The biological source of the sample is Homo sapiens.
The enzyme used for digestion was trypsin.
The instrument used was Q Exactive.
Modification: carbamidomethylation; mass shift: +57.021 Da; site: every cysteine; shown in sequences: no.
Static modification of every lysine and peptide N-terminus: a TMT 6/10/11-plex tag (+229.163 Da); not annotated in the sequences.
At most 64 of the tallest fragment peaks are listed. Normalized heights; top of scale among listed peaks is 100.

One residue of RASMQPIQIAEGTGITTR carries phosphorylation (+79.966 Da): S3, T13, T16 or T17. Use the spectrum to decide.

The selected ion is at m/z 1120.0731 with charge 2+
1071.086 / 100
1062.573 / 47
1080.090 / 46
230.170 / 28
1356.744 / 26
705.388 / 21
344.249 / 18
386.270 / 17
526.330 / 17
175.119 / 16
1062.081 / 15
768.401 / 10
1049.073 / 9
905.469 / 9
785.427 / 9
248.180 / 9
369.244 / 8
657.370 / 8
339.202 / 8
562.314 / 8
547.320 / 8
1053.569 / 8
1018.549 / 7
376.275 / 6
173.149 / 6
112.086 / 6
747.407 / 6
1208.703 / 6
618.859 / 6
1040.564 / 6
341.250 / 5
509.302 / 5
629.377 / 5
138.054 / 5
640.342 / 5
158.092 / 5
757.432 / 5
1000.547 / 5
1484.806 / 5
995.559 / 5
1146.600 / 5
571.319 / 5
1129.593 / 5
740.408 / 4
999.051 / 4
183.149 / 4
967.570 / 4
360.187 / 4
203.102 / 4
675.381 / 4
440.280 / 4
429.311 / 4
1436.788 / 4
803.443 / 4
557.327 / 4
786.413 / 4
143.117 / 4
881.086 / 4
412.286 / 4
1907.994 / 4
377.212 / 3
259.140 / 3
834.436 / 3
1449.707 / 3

The site is S3: RAS[Phospho]MQPIQIAEGTGITTR. Ion(s) y7 at 705.388, y9 at 905.469 and y13 at 1356.744: match for S3, no match for T13. The ion evidence from y7 at 705.388, y9 at 905.469 and y13 at 1356.744 matches a modified S3 and not a modification on T16. There is a fit between y7 at 705.388, y9 at 905.469 and y13 at 1356.744 and S3, and none between y7 at 705.388, y9 at 905.469 and y13 at 1356.744 and T17.

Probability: 99%
Fragment annotation: y1 (175.119); y3 (377.212); y5 (547.320); y7 (705.388); y8 (834.436); y9 (905.469); y10 (1018.549); y11 (1146.600); y13 (1356.744); y14 (1484.806); b1 (386.270); y1-NH3 (158.092); y2-NH3 (259.140); y3-NH3 (360.187); y10-H2O (1000.547); y11-NH3 (1129.593); b2-NH3 (440.280); b3-H3PO4 (526.330); b4-H3PO4 (657.370); b5-H3PO4 (785.427); b7-H3PO4 (995.559); b9-H3PO4++ (618.859); b11-H3PO4 (1436.788); b12-H3PO4++ (747.407); a2 (429.311); precursor-H3PO4++ (1071.086); int(TT) (203.102); int(QPI) (339.202); imm. R-NH3 (112.086); cleaved tag (230.170)